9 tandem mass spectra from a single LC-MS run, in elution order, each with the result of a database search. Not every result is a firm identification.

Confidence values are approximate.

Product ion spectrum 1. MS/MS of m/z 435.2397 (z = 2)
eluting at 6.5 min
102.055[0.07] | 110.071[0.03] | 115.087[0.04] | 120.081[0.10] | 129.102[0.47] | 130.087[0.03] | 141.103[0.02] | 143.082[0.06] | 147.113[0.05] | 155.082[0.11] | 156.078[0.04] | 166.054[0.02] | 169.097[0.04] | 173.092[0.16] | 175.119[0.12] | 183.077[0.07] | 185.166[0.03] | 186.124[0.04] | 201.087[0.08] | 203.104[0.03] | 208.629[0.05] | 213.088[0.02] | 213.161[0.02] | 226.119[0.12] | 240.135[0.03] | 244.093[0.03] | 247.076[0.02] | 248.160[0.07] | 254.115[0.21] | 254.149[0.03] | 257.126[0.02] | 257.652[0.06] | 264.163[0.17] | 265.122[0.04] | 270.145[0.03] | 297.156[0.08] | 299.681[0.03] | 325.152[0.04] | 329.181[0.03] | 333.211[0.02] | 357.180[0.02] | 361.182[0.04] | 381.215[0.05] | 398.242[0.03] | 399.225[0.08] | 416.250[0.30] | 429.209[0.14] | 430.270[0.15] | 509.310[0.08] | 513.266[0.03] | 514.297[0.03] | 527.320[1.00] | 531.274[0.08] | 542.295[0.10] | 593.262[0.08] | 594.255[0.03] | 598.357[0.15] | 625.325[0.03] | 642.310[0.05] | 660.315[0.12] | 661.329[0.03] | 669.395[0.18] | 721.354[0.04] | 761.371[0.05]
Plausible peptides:
- EAAAPPSVK: 99%
Peak labels: 147.113 y1, 333.211 y3, 430.270 y4, 527.320 y5, 264.163 y5^2, 598.357 y6, 299.681 y6^2, 669.395 y7, 201.087 b2, 129.102 y1-18, 130.087 y1-17, 509.310 y5-18, 183.077 b2-18, 254.115 b3-18, 325.152 b4-18, 102.055 a1, 173.092 a2, 115.087 internal AA-28, 141.103 internal AP-28, 143.082 internal AA, 169.097 internal AP, 240.135 internal AAP, 381.215 internal PPSV

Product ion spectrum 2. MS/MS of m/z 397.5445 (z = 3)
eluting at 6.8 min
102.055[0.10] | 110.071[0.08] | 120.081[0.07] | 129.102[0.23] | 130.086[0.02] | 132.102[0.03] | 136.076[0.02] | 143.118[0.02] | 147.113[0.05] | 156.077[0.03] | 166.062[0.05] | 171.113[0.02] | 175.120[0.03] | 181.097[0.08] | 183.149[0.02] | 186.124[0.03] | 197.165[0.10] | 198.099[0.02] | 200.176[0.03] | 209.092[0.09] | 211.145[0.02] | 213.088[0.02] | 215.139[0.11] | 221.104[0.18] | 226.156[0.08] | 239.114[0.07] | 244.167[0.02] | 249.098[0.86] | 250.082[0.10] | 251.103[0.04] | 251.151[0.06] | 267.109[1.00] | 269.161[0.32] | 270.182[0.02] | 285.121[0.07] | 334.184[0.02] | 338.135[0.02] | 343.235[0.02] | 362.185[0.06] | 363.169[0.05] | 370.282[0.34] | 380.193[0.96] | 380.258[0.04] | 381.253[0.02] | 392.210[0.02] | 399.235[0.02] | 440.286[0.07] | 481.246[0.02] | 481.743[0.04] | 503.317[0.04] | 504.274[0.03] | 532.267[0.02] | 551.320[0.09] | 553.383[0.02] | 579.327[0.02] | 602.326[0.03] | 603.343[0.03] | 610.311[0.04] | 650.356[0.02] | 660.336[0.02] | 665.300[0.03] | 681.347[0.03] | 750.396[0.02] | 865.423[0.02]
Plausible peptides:
- KTPDFSDRPK: 55%
Peak labels: 147.113 y1, 244.167 y2, 602.326 y5, 481.246 y8^2, 129.102 y1-18, 130.086 y1-17, 226.156 y2-18, 120.081 imm F

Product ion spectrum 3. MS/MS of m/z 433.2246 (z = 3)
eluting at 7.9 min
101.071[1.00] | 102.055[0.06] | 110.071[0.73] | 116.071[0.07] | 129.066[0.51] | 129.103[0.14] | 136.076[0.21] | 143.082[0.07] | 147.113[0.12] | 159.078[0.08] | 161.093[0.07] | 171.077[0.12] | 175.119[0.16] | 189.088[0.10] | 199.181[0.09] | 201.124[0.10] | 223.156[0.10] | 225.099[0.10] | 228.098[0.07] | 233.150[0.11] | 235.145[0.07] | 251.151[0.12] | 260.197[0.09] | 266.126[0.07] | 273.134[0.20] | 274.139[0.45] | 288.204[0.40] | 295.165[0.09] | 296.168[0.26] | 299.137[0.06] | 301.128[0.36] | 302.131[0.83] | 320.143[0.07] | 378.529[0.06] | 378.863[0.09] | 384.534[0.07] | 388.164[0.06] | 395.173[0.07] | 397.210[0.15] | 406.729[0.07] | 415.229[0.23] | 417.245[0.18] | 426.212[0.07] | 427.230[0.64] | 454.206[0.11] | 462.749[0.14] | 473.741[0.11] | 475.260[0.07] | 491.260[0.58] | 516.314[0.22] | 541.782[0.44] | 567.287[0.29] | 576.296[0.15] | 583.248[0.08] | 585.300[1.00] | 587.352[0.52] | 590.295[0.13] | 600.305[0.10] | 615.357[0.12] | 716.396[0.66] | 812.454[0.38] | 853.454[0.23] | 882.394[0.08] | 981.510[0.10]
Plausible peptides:
- GASTGAHEAVELR: 90%
Peak labels: 175.119 y1, 288.204 y2, 417.245 y3, 516.314 y4, 587.352 y5, 716.396 y6, 853.454 y7, 427.230 y7^2, 462.749 y8^2, 981.510 y9, 491.260 y9^2, 541.782 y10^2, 585.300 y11^2, 129.066 b2, 576.296 y11-18^2, 299.137 b4-18, 101.071 a2, 159.078 internal AS, 161.093 internal ST-28, 171.077 internal ST-18, 189.088 internal ST, 266.126 internal GAH, 102.055 imm E, 110.071 imm H

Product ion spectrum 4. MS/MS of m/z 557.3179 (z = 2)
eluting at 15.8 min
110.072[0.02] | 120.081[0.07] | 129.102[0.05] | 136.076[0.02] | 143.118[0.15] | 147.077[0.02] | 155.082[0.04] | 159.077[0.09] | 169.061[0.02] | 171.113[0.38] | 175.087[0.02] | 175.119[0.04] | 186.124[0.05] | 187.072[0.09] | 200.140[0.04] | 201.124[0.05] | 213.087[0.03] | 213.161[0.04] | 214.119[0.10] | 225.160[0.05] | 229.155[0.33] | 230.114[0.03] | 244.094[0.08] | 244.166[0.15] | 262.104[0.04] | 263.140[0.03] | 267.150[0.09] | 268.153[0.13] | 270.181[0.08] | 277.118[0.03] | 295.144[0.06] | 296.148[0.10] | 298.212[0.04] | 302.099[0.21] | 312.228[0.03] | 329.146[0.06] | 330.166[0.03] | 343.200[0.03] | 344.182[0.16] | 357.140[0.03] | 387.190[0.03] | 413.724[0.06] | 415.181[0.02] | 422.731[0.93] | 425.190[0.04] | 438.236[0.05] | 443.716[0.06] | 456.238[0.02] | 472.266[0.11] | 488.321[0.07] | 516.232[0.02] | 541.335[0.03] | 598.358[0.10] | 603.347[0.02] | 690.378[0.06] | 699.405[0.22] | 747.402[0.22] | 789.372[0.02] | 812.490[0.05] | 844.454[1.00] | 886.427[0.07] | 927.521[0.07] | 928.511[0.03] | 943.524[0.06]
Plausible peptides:
- AVVPGSDVTIR: 99%
Peak labels: 175.119 y1, 488.321 y4, 603.347 y5, 690.378 y6, 747.402 y7, 844.454 y8, 422.731 y8^2, 943.524 y9, 472.266 y9^2, 171.113 b2, 270.181 b3, 413.724 y8-18^2, 143.118 a2, 155.082 internal PG, 201.124 internal VT, 357.140 internal PGSD

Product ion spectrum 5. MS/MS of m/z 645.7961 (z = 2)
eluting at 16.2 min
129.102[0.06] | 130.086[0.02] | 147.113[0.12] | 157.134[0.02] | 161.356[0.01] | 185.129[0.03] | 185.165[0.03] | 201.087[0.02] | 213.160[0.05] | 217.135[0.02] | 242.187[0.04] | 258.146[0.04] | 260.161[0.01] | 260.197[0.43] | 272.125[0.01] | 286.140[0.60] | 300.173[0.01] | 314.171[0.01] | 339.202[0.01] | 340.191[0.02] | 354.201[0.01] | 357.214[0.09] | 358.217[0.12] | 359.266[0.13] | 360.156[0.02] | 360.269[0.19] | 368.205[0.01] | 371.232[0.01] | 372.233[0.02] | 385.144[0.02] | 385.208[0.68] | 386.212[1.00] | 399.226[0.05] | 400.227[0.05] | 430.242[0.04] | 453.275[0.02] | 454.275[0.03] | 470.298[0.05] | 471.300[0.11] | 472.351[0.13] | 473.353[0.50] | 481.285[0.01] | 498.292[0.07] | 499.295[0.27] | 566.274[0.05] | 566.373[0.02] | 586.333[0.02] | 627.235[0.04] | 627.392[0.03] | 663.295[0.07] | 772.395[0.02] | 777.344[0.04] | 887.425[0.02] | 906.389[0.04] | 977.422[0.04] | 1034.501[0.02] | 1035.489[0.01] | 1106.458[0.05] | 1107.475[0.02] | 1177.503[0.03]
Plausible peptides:
- IAEAENPMEMR: 98%
Peak labels: 663.295 y5, 777.344 y6, 906.389 y7, 977.422 y8, 1106.458 y9, 1177.503 y10, 185.129 b2, 314.171 b3, 385.208 b4, 157.134 a2, 357.214 a4

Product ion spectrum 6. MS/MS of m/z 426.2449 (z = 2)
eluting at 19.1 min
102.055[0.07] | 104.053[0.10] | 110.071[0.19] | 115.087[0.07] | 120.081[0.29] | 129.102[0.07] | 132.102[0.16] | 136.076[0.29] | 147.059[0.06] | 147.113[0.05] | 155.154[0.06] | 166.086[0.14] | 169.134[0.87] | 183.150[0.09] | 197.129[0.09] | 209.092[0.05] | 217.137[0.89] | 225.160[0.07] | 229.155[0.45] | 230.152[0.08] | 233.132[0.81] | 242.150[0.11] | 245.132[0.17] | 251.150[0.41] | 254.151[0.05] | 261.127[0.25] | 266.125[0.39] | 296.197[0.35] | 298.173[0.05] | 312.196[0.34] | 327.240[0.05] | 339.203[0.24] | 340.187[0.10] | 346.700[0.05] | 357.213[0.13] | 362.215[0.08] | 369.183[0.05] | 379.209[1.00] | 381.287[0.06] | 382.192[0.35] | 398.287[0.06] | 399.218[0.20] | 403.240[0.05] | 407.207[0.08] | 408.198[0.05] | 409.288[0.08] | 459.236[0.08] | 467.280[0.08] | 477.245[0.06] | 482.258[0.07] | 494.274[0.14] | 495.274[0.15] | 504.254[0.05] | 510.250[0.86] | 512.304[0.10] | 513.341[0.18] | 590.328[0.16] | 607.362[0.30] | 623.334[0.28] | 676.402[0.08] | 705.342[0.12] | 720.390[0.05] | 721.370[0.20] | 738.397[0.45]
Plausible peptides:
- IMLHQPL: 99%
Peak labels: 132.102 y1, 229.155 y2, 357.213 y3, 494.274 y4, 607.362 y5, 738.397 y6, 245.132 b2, 495.274 b4, 623.334 b5, 720.390 b6, 339.203 y3-18, 340.187 y3-17, 477.245 y4-17, 590.328 y5-17, 721.370 y6-17, 217.137 a2, 467.280 a4, 379.209 internal LHQ, 382.192 internal MLH, 510.250 internal MLHQ, 104.053 imm M, 110.071 imm H

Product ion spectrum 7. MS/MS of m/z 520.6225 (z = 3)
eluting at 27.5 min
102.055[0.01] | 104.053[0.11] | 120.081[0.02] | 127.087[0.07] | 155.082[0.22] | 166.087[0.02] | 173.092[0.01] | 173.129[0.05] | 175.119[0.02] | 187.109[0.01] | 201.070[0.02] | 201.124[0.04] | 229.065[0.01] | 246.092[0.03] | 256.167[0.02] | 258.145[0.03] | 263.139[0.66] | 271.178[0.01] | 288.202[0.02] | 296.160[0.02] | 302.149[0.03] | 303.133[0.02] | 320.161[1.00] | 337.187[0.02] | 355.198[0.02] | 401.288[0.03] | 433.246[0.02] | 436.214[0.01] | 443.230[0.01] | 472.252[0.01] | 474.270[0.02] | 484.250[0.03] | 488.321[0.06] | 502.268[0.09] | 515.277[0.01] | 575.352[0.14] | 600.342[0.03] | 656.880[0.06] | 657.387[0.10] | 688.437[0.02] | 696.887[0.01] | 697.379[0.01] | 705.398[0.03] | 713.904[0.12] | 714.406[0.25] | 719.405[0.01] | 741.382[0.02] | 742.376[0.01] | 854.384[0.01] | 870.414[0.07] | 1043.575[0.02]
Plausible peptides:
- MNLRPEEISSIIR picked at isotope +2: 99%
Peak labels: 175.119 y1, 288.202 y2, 401.288 y3, 488.321 y4, 575.352 y5, 688.437 y6, 1043.575 y9, 600.342 y10^2, 656.880 y11^2, 713.904 y12^2, 246.092 b2, 515.277 b4, 258.145 b4^2, 870.414 b7, 271.178 y2-17, 705.398 y12-17^2, 229.065 b2-17, 102.055 imm E, 104.053 imm M, 657.387 y11^2 iso1, 714.406 y12^2 iso1

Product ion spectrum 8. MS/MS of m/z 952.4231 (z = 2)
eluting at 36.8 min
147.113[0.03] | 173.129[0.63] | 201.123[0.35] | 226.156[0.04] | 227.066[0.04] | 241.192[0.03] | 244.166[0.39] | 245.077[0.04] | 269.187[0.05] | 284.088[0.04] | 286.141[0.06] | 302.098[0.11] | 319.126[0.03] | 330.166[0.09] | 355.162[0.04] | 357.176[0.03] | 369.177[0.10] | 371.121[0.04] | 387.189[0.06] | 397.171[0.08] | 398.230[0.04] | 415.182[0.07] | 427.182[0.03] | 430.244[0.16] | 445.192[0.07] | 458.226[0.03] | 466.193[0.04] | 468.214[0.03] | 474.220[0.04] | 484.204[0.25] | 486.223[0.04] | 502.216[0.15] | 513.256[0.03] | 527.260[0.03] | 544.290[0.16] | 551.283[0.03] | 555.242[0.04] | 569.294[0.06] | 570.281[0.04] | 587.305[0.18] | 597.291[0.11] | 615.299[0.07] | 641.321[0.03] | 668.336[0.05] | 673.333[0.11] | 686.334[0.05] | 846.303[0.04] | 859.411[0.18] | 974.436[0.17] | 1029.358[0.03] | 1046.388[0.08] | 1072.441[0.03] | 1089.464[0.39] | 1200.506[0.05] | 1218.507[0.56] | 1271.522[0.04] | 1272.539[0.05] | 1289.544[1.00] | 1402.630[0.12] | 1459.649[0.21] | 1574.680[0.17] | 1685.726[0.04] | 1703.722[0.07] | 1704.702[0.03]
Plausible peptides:
- SIEDGLAEDDWENWPK: 99%
Peak labels: 147.113 y1, 244.166 y2, 430.244 y3, 544.290 y4, 673.333 y5, 859.411 y6, 974.436 y7, 1089.464 y8, 1218.507 y9, 1289.544 y10, 1402.630 y11, 1459.649 y12, 1574.680 y13, 1703.722 y14, 201.123 b2, 330.166 b3, 445.192 b4, 502.216 b5, 615.299 b6, 686.334 b7, 226.156 y2-18, 527.260 y4-17, 1072.441 y8-17, 1200.506 y9-18, 1271.522 y10-18, 427.182 b4-18, 484.204 b5-18, 597.291 b6-18, 173.129 a2, 474.220 a5, 587.305 a6, 227.066 internal ED-18, 245.077 internal ED, 284.088 internal EDG-18, 286.141 internal DGL, 302.098 internal EDG, 357.176 internal DGLA, 415.182 internal IEDG

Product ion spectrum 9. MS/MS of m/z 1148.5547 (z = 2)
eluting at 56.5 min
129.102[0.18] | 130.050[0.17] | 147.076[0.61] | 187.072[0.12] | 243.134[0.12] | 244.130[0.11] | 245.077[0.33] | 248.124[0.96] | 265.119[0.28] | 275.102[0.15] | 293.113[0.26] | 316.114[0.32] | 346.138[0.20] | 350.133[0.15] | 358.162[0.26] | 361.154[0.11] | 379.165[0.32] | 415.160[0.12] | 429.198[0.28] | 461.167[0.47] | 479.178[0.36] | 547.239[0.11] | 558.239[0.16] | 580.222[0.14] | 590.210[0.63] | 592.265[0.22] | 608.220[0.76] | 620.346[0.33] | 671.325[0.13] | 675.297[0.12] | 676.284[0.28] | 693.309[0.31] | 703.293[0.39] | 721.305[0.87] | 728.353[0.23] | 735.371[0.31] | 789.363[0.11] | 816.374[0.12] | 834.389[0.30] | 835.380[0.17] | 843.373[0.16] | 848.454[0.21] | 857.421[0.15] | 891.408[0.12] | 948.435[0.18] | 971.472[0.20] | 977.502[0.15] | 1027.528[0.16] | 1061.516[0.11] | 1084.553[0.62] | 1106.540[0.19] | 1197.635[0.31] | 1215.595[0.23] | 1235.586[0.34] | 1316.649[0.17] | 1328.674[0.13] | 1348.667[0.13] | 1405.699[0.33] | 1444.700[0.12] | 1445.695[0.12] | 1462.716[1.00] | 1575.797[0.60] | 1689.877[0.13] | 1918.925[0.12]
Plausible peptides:
- EYADEILGGLEEELDKIMTQ: 99%
Peak labels: 147.076 y1, 248.124 y2, 379.165 y3, 620.346 y5, 735.371 y6, 848.454 y7, 977.502 y8, 1106.540 y9, 1235.586 y10, 1348.667 y11, 1405.699 y12, 1462.716 y13, 1575.797 y14, 293.113 b2, 479.178 b4, 608.220 b5, 721.305 b6, 834.389 b7, 891.408 b8, 948.435 b9, 1061.516 b10, 130.050 y1-17, 361.154 y3-18, 1444.700 y13-18, 1445.695 y13-17, 275.102 b2-18, 346.138 b3-18, 461.167 b4-18, 590.210 b5-18, 703.293 b6-18, 816.374 b7-18, 265.119 a2, 580.222 a5, 693.309 a6, 187.072 internal AD, 243.134 internal EI, 244.130 internal DK, 245.077 internal DE, 316.114 internal ADE, 350.133 internal YAD, 358.162 internal DEI, 429.198 internal ADEI

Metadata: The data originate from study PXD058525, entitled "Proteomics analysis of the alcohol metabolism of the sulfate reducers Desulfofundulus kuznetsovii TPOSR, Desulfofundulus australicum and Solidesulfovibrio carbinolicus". Label-free proteomics of sulfate-reducing bacteria grown on different alcohols as electron donors, with lactate as a non-alcohol control, to identify the alcohol dehydrogenases and aldehyde oxidoreductases used. Desulfofundulus kuznetsovii TPOSR was grown on methanol, ethanol, propanediols, butanol, pentanol and heptanol, with and without cobalt and vitamin B12. Desulfofundulus australicum and Solidesulfovibrio carbinolicus were grown on methanol, ethanol and lactate, in biological triplicates. Sample conditions: organism: Desulfofundulus kuznetsovii; strain: TPOSR; material: cells; genotype: wild type; treatment: electron donor: lactate (control); dose: 20 mM; time: mid-exponential phase; setting: 55 °C. The protease used was trypsin. Mass spectrometer: Orbitrap Exploris 480. Fragmentation method: HCD.